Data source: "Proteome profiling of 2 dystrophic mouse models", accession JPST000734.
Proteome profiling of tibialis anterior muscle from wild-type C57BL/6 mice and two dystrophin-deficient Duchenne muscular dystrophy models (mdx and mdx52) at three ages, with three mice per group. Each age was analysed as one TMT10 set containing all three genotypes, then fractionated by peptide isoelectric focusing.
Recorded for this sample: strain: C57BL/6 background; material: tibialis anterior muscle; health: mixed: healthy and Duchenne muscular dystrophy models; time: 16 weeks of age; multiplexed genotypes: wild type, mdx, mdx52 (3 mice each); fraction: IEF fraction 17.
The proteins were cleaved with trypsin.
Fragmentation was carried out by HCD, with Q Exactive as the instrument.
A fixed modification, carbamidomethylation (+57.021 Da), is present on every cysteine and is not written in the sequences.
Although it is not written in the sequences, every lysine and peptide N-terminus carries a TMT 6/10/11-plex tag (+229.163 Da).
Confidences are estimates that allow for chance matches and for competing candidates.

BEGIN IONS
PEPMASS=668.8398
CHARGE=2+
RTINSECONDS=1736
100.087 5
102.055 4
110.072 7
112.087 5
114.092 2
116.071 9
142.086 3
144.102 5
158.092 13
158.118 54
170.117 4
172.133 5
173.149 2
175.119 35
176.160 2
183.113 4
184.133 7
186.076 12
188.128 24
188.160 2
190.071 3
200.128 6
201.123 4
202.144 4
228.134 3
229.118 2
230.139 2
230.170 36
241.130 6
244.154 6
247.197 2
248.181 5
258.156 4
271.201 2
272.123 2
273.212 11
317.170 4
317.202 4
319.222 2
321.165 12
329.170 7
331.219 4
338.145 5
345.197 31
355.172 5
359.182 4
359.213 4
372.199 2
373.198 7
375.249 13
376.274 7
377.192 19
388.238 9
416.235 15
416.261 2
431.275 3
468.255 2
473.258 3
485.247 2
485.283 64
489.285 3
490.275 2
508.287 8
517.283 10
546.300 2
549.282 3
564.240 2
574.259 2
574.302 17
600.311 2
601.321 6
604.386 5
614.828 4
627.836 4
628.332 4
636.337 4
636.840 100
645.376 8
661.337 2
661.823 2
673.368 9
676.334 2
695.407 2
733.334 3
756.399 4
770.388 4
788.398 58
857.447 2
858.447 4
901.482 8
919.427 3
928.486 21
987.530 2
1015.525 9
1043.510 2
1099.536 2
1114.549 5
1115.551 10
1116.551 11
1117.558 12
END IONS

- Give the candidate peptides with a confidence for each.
  DATGVDINM(+15.99)R (almost certain, 99%)

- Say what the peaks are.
  y1 = 175.119 | y4 = 549.282 | b1 = 345.197 | b2 = 416.235 | b3 = 517.283 | b4 = 574.302 | b5 = 673.368 | b6 = 788.398 | b7 = 901.482 | b8 = 1015.525 | y1-NH3 = 158.092 | y2-CH4SO = 258.156 | y3-CH4SO = 372.199 | y4-CH4SO = 485.283 | y5-CH4SO = 600.311 | y7-CH4SO = 756.399 | y8-CH4SO = 857.447 | y9-CH4SO = 928.486 | b6-H2O = 770.388 | a1 = 317.202 | a2 = 388.238 | a3 = 489.285 | a5 = 645.376 | a8 = 987.530 | p-CH4SO++ = 636.840 | internal GVD = 272.123 | imm. R-NH3 = 112.087 | whole tag = 230.170

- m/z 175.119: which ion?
  m/z 175.119 = y1; the last residue (R), charge 1+.

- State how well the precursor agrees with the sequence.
  m/z calculated: 668.8401. Resulting error: -0.4 ppm.

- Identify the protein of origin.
  Adenylate cyclase type 2 (Adcy2, Q80TL1), residues 373 to 382.